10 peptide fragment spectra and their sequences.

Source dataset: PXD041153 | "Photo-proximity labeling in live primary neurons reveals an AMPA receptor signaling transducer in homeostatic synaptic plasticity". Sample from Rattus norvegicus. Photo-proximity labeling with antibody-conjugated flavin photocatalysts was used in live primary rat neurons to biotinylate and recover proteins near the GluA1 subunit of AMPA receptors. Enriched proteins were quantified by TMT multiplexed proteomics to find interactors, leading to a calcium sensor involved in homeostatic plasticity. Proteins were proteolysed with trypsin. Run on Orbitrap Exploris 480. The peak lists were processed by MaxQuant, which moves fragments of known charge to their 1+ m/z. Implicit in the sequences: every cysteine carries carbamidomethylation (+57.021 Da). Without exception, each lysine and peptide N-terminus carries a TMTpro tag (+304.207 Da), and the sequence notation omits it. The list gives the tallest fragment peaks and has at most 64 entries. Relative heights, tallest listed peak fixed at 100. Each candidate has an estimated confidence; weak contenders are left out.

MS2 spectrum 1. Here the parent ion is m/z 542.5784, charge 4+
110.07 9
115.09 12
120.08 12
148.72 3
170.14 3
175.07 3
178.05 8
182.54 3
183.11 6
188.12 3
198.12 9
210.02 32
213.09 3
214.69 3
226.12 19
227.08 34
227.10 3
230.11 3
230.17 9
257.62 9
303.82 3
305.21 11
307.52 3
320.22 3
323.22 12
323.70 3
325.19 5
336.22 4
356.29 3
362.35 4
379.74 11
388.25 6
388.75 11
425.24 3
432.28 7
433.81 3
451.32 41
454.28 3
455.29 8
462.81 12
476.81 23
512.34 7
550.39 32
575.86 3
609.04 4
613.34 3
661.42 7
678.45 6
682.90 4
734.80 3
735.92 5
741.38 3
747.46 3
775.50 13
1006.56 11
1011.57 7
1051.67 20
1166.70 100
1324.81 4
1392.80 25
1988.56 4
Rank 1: KGSAVDPEPQVK
Confidence: firm
Molecular formula: C78[13C]21H166N18[15N]6O28
Theoretical neutral mass: 2166.2830 Da
Observed mass: 2166.284 Da
Order not shown by the fragments: K1-A4, P7-E8
Identified fragments:
110.07 9 ?
115.09 12 ?
120.08 12 ?
148.72 3 ?
170.14 3 ?
175.07 3 ?
178.05 8 ?
182.54 3 ?
183.11 6 ?
188.12 3 ?
198.12 9 internal-PQ-CO
210.02 32 ?
213.09 3 internal-DP
214.69 3 ?
226.12 19 internal-PQ
227.08 34 ?
227.10 3 internal-PE
230.11 3 ?
230.17 9 ?
257.62 9 ?
303.82 3 ?
305.21 11 intact tag
307.52 3 ?
320.22 3 ?
323.22 12 ?
323.70 3 ?
325.19 5 internal-PQV
336.22 4 ?
356.29 3 ?
362.35 4 ?
379.74 11 y4-NH3 2+
388.25 6 y4 2+
388.75 11 ?
425.24 3 ?
432.28 7 b3-H2O 2+
433.81 3 ?
451.32 41 y1
454.28 3 ?
455.29 8 ?
462.81 12 ?
476.81 23 b4 2+
512.34 7 ?
550.39 32 y2
575.86 3 ?
609.04 4 ?
613.34 3 ?
661.42 7 y3-NH3
678.45 6 y3
682.90 4 ?
734.80 3 ?
735.92 5 ?
741.38 3 ?
747.46 3 ?
775.50 13 y4
1006.56 11 ?
1011.57 7 ?
1051.67 20 b5
1166.70 100 b6
1324.81 4 ?
1392.80 25 b8
1988.56 4 ?

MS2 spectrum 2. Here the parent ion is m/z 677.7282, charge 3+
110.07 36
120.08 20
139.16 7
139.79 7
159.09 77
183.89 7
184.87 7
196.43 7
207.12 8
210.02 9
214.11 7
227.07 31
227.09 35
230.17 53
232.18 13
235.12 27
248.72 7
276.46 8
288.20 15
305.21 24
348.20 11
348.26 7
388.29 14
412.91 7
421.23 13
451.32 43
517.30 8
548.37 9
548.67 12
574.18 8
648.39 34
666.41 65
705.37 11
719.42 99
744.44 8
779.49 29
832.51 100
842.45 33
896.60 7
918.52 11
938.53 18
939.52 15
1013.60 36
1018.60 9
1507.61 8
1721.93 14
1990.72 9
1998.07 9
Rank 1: ETLAIWPHLSQK
Confidence: good
Molecular formula: C82[13C]14H153N19[15N]4O24
Theoretical neutral mass: 2030.1810 Da
Observed mass: 2030.163 Da
Order not shown by the fragments: E1-L3, P7-H8, S10-Q11
Identified fragments:
110.07 36 imm H
120.08 20 ?
139.16 7 ?
139.79 7 ?
159.09 77 imm W
183.89 7 ?
184.87 7 ?
196.43 7 ?
207.12 8 internal-PH-CO
210.02 9 ?
214.11 7 ?
227.07 31 ?
227.09 35 ?
230.17 53 ?
232.18 13 ?
235.12 27 internal-PH
248.72 7 ?
276.46 8 ?
288.20 15 ?
305.21 24 intact tag
348.20 11 internal-PHL
348.26 7 ?
388.29 14 ?
412.91 7 ?
421.23 13 ?
451.32 43 y1
517.30 8 b2-H2O
548.37 9 ?
548.67 12 ?
574.18 8 ?
648.39 34 b3
666.41 65 y3
705.37 11 ?
719.42 99 b4
744.44 8 ?
779.49 29 y4
832.51 100 b5
842.45 33 ?
896.60 7 ?
918.52 11 ?
938.53 18 ?
939.52 15 ?
1013.60 36 y6
1018.60 9 b6
1507.61 8 ?
1721.93 14 ?
1990.72 9 ?
1998.07 9 ?

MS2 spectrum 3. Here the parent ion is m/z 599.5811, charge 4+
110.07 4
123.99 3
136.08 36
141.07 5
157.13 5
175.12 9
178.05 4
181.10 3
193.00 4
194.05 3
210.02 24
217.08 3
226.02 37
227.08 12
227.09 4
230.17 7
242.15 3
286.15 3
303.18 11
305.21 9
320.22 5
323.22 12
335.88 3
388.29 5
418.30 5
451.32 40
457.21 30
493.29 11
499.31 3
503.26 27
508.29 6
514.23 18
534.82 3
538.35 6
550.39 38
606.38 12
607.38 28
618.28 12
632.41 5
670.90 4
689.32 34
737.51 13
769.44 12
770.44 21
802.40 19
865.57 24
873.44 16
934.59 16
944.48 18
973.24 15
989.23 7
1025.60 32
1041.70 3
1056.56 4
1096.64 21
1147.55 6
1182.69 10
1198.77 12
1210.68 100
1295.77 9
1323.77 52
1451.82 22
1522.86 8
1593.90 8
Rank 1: KQCANLQAAIADAEQR
Confidence: firm
Molecular formula: C88[13C]14H173N27[15N]4O32S
Theoretical neutral mass: 2394.2935 Da
Observed mass: 2394.295 Da
Order not shown by the fragments: A13-E14
Identified fragments:
110.07 4 ?
123.99 3 ?
136.08 36 ?
141.07 5 ?
157.13 5 ?
175.12 9 y1
178.05 4 ?
181.10 3 ?
193.00 4 ?
194.05 3 ?
210.02 24 ?
217.08 3 ?
226.02 37 ?
227.08 12 ?
227.09 4 ?
230.17 7 ?
242.15 3 internal-LQ
286.15 3 y2-NH3
303.18 11 y2
305.21 9 intact tag
320.22 5 ?
323.22 12 ?
335.88 3 ?
388.29 5 ?
418.30 5 ?
451.32 40 ?
457.21 30 ?
493.29 11 ?
499.31 3 ?
503.26 27 y4
508.29 6 ?
514.23 18 ?
534.82 3 ?
538.35 6 ?
550.39 38 ?
606.38 12 ?
607.38 28 ?
618.28 12 y5
632.41 5 ?
670.90 4 ?
689.32 34 y6
737.51 13 b1
769.44 12 ?
770.44 21 ?
802.40 19 y7
865.57 24 b2
873.44 16 y8
934.59 16 ?
944.48 18 y9
973.24 15 ?
989.23 7 ?
1025.60 32 b3
1041.70 3 ?
1056.56 4 ?
1096.64 21 b4
1147.55 6 ?
1182.69 10 a5
1198.77 12 ?
1210.68 100 b5
1295.77 9 a6
1323.77 52 b6
1451.82 22 b7
1522.86 8 b8
1593.90 8 b9

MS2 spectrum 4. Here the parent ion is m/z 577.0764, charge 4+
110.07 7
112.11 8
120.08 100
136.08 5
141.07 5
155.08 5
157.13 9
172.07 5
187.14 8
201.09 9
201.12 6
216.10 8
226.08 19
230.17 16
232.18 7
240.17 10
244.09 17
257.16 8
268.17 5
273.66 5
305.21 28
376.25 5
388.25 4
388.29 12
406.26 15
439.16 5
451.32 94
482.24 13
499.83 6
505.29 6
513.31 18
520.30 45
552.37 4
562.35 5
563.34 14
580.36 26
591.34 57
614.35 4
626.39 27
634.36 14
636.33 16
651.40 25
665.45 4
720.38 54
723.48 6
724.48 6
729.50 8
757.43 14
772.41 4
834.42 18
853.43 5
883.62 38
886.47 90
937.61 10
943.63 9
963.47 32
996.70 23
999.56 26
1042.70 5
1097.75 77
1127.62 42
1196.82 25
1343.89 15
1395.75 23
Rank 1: AHLMEIQVNGGTVAEK
Confidence: firm
Molecular formula: C88[13C]14H171N23[15N]4O30S
Theoretical neutral mass: 2304.2757 Da
Observed mass: 2304.276 Da
Order not shown by the fragments: V8-V13
Identified fragments:
110.07 7 imm H
112.11 8 ?
120.08 100 ?
136.08 5 ?
141.07 5 ?
155.08 5 ?
157.13 9 ?
172.07 5 ?
187.14 8 ?
201.09 9 ?
201.12 6 ?
216.10 8 internal-GGT
226.08 19 ?
230.17 16 ?
232.18 7 ?
240.17 10 ?
244.09 17 ?
257.16 8 b2 2+
268.17 5 ?
273.66 5 ?
305.21 28 intact tag
376.25 5 b1
388.25 4 ?
388.29 12 ?
406.26 15 ?
439.16 5 ?
451.32 94 y1
482.24 13 ?
499.83 6 ?
505.29 6 ?
513.31 18 b2
520.30 45 ?
552.37 4 ?
562.35 5 y2-H2O
563.34 14 ?
580.36 26 y2
591.34 57 ?
614.35 4 ?
626.39 27 b3
634.36 14 ?
636.33 16 ?
651.40 25 y3
665.45 4 ?
720.38 54 ?
723.48 6 ?
724.48 6 ?
729.50 8 ?
757.43 14 b4
772.41 4 ?
834.42 18 ?
853.43 5 ?
883.62 38 ?
886.47 90 b5
937.61 10 ?
943.63 9 ?
963.47 32 ?
996.70 23 ?
999.56 26 b6
1042.70 5 ?
1097.75 77 ?
1127.62 42 b7
1196.82 25 ?
1343.89 15 ?
1395.75 23 ?

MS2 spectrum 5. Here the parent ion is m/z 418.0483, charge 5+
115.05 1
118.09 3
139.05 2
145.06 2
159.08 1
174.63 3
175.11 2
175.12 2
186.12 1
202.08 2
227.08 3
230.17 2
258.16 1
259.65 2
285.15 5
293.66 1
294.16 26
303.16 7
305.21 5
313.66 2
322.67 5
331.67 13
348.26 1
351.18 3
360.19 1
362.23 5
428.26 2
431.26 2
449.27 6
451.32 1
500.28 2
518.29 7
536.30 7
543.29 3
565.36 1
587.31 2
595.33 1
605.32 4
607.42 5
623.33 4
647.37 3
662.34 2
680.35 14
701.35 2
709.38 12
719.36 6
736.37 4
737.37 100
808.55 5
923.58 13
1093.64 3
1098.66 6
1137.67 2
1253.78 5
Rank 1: AKDQQAAEANK
Confidence: good
Molecular formula: C71[13C]21H155N19[15N]6O28
Theoretical neutral mass: 2085.2000 Da
Observed mass: 2085.205 Da
Order not shown by the fragments: A1-K2, Q5-A9
Identified fragments:
115.05 1 ?
118.09 3 ?
139.05 2 ?
145.06 2 ?
159.08 1 ?
174.63 3 ?
175.11 2 ?
175.12 2 ?
186.12 1 ?
202.08 2 ?
227.08 3 ?
230.17 2 ?
258.16 1 ?
259.65 2 ?
285.15 5 ?
293.66 1 ?
294.16 26 ?
303.16 7 ?
305.21 5 intact tag
313.66 2 ?
322.67 5 ?
331.67 13 ?
348.26 1 a1
351.18 3 ?
360.19 1 ?
362.23 5 ?
428.26 2 ?
431.26 2 ?
449.27 6 ?
451.32 1 y1
500.28 2 ?
518.29 7 y7 2+
536.30 7 ?
543.29 3 ?
565.36 1 y2
587.31 2 ?
595.33 1 ?
605.32 4 ?
607.42 5 ?
623.33 4 ?
647.37 3 ?
662.34 2 ?
680.35 14 ?
701.35 2 ?
709.38 12 ?
719.36 6 ?
736.37 4 ?
737.37 100 ?
808.55 5 b2
923.58 13 b3
1093.64 3 ?
1098.66 6 ?
1137.67 2 ?
1253.78 5 ?

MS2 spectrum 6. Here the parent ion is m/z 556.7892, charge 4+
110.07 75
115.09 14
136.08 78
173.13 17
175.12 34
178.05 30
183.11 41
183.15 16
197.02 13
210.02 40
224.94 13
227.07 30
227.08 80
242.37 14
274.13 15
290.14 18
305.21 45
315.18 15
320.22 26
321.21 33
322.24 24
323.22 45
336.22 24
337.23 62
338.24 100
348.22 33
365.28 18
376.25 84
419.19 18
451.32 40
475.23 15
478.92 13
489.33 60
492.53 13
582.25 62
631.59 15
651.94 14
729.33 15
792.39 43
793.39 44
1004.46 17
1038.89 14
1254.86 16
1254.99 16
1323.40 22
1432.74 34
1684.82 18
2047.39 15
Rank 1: ALQSPEHHIDPIYEDR
Confidence: firm
Molecular formula: C92[13C]7H151N25[15N]2O31
Theoretical neutral mass: 2223.1245 Da
Observed mass: 2223.128 Da
Order not shown by the fragments: Q3-P5, E6-D10, P11-I12
Identified fragments:
110.07 75 imm H
115.09 14 ?
136.08 78 imm Y
173.13 17 ?
175.12 34 y1
178.05 30 ?
183.11 41 ?
183.15 16 ?
197.02 13 ?
210.02 40 ?
224.94 13 ?
227.07 30 ?
227.08 80 ?
242.37 14 ?
274.13 15 ?
290.14 18 y2
305.21 45 intact tag
315.18 15 ?
320.22 26 ?
321.21 33 ?
322.24 24 ?
323.22 45 ?
336.22 24 ?
337.23 62 ?
338.24 100 ?
348.22 33 ?
365.28 18 ?
376.25 84 b1
419.19 18 y3
451.32 40 ?
475.23 15 y11 3+
478.92 13 ?
489.33 60 b2
492.53 13 ?
582.25 62 y4
631.59 15 ?
651.94 14 ?
729.33 15 internal-PEHHID
792.39 43 y6
793.39 44 y6 isotope
1004.46 17 ?
1038.89 14 ?
1254.86 16 ?
1254.99 16 ?
1323.40 22 ?
1432.74 34 b10
1684.82 18 ?
2047.39 15 ?

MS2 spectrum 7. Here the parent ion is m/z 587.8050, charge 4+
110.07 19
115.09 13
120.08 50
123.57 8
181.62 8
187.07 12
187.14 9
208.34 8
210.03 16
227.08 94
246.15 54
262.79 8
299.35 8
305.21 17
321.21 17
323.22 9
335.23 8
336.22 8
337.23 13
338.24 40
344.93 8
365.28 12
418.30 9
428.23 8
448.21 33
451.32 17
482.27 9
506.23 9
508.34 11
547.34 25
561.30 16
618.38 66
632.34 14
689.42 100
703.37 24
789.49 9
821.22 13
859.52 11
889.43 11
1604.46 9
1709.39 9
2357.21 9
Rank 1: LEAAVAQSEQQGEAALSDAR
Confidence: firm
Molecular formula: C91[13C]7H163N27[15N]2O37
Theoretical neutral mass: 2347.1940 Da
Observed mass: 2347.191 Da
Order not shown by the fragments: V5-A6, Q7-Q11, G12-E13, S17-D18, A19-R20
Identified fragments:
110.07 19 ?
115.09 13 ?
120.08 50 ?
123.57 8 ?
181.62 8 ?
187.07 12 internal-GE
187.14 9 ?
208.34 8 ?
210.03 16 ?
227.08 94 ?
246.15 54 y2
262.79 8 ?
299.35 8 ?
305.21 17 intact tag
321.21 17 ?
323.22 9 ?
335.23 8 ?
336.22 8 ?
337.23 13 ?
338.24 40 ?
344.93 8 ?
365.28 12 ?
418.30 9 b1
428.23 8 ?
448.21 33 y4
451.32 17 ?
482.27 9 ?
506.23 9 ?
508.34 11 ?
547.34 25 b2
561.30 16 y5
618.38 66 b3
632.34 14 y6
689.42 100 b4
703.37 24 y7
789.49 9 ?
821.22 13 ?
859.52 11 b6
889.43 11 y9
1604.46 9 ?
1709.39 9 ?
2357.21 9 ?

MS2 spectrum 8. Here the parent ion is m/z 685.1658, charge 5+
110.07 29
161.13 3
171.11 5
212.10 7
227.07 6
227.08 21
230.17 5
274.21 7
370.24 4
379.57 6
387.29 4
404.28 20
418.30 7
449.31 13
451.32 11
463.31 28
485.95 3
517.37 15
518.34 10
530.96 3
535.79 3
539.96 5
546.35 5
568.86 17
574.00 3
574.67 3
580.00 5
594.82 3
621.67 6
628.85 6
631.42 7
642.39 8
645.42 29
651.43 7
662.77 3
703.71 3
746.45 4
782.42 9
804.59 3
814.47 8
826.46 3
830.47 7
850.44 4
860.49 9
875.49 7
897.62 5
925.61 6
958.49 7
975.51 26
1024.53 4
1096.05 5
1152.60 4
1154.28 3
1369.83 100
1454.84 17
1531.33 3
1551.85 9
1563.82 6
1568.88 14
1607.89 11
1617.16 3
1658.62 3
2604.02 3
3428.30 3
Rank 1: VIQPTSGMIGSLSM[+15.9949]HPELANAHNVIVTER
Confidence: good
Molecular formula: C141[13C]7H246N40[15N]2O46S2
Theoretical neutral mass: 3420.7818 Da
Observed mass: 3420.793 Da
Order not shown by the fragments: P4-I9, G10-M14, H15-A19, N20-H22, N23-R29
Identified fragments:
110.07 29 imm H
161.13 3 ?
171.11 5 ?
212.10 7 ?
227.07 6 ?
227.08 21 ?
230.17 5 ?
274.21 7 ?
370.24 4 ?
379.57 6 ?
387.29 4 ?
404.28 20 b1
418.30 7 ?
449.31 13 ?
451.32 11 ?
463.31 28 ?
485.95 3 ?
517.37 15 b2
518.34 10 ?
530.96 3 ?
535.79 3 ?
539.96 5 ?
546.35 5 ?
568.86 17 ?
574.00 3 ?
574.67 3 ?
580.00 5 ?
594.82 3 ?
621.67 6 ?
628.85 6 ?
631.42 7 ?
642.39 8 ?
645.42 29 b3
651.43 7 ?
662.77 3 ?
703.71 3 ?
746.45 4 ?
782.42 9 ?
804.59 3 ?
814.47 8 ?
826.46 3 ?
830.47 7 y7
850.44 4 y15 2+
860.49 9 ?
875.49 7 ?
897.62 5 ?
925.61 6 ?
958.49 7 ?
975.51 26 ?
1024.53 4 ?
1096.05 5 y20 2+
1152.60 4 y10
1154.28 3 ?
1369.83 100 ?
1454.84 17 ?
1531.33 3 ?
1551.85 9 ?
1563.82 6 ?
1568.88 14 ?
1607.89 11 ?
1617.16 3 ?
1658.62 3 ?
2604.02 3 ?
3428.30 3 ?

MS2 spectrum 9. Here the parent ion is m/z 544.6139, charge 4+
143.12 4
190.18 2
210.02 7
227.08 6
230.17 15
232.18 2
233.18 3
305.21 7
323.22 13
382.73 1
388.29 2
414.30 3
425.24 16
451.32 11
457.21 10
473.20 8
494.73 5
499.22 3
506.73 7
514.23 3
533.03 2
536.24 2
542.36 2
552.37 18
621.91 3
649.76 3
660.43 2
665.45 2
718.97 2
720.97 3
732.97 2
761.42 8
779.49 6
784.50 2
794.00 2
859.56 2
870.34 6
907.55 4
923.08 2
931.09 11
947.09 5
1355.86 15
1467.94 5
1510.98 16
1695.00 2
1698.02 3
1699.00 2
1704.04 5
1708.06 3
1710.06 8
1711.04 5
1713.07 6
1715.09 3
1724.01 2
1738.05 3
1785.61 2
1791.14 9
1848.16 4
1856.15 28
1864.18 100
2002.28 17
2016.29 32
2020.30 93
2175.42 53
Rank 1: KKVQNITK
Confidence: good
Molecular formula: C74[13C]28H179N17[15N]8O24
Theoretical neutral mass: 2174.4257 Da
Observed mass: 2174.426 Da
Order not shown by the fragments: K1-V3
Identified fragments:
143.12 4 ?
190.18 2 ?
210.02 7 ?
227.08 6 ?
230.17 15 ?
232.18 2 ?
233.18 3 ?
305.21 7 intact tag
323.22 13 ?
382.73 1 ?
388.29 2 ?
414.30 3 ?
425.24 16 ?
451.32 11 y1
457.21 10 ?
473.20 8 ?
494.73 5 ?
499.22 3 ?
506.73 7 ?
514.23 3 ?
533.03 2 ?
536.24 2 ?
542.36 2 ?
552.37 18 y2
621.91 3 ?
649.76 3 ?
660.43 2 ?
665.45 2 y3
718.97 2 ?
720.97 3 ?
732.97 2 ?
761.42 8 ?
779.49 6 y4
784.50 2 ?
794.00 2 ?
859.56 2 ?
870.34 6 ?
907.55 4 y5
923.08 2 ?
931.09 11 ?
947.09 5 ?
1355.86 15 ?
1467.94 5 ?
1510.98 16 b5
1695.00 2 ?
1698.02 3 ?
1699.00 2 ?
1704.04 5 ?
1708.06 3 ?
1710.06 8 ?
1711.04 5 ?
1713.07 6 ?
1715.09 3 ?
1724.01 2 ?
1738.05 3 ?
1785.61 2 ?
1791.14 9 ?
1848.16 4 ?
1856.15 28 ?
1864.18 100 ?
2002.28 17 ?
2016.29 32 ?
2020.30 93 ?
2175.42 53 p

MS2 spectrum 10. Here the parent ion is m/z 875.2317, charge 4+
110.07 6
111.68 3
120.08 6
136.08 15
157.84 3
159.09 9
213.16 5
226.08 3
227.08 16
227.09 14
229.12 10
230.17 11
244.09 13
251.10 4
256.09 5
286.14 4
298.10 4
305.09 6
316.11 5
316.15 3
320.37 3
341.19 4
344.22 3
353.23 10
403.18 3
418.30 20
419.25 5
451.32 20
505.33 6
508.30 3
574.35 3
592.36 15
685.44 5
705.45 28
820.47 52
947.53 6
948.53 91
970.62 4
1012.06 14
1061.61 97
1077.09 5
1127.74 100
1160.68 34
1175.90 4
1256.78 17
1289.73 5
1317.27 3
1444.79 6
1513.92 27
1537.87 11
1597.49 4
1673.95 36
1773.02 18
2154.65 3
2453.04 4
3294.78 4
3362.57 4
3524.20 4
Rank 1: ISSLDQLVEGESYVCGSIEPFKK
Confidence: firm
Molecular formula: C138[13C]21H256N30[15N]6O48S
Theoretical neutral mass: 3496.8945 Da
Observed mass: 3496.898 Da
Order not shown by the fragments: G10-E11, S12-Y13, G16-S17, P20-K22
Identified fragments:
110.07 6 ?
111.68 3 ?
120.08 6 imm F
136.08 15 imm Y
157.84 3 ?
159.09 9 ?
213.16 5 internal-LV
226.08 3 ?
227.08 16 ?
227.09 14 ?
229.12 10 internal-LD
230.17 11 ?
244.09 13 internal-DQ
251.10 4 internal-SY
256.09 5 ?
286.14 4 internal-VEG
298.10 4 internal-EGE-H2O
305.09 6 internal-CGS
316.11 5 internal-EGE
316.15 3 internal-SLD
320.37 3 ?
341.19 4 ?
344.22 3 ?
353.23 10 ?
403.18 3 internal-SSLD
418.30 20 b1
419.25 5 ?
451.32 20 y1
505.33 6 b2
508.30 3 ?
574.35 3 b3-H2O
592.36 15 b3
685.44 5 y6 2+
705.45 28 b4
820.47 52 b5
947.53 6 ?
948.53 91 b6
970.62 4 ?
1012.06 14 y12 2+
1061.61 97 b7
1077.09 5 ?
1127.74 100 y4
1160.68 34 b8
1175.90 4 ?
1256.78 17 y5
1289.73 5 b9
1317.27 3 ?
1444.79 6 ?
1513.92 27 y8
1537.87 11 ?
1597.49 4 ?
1673.95 36 y9
1773.02 18 y10
2154.65 3 ?
2453.04 4 ?
3294.78 4 ?
3362.57 4 ?
3524.20 4 ?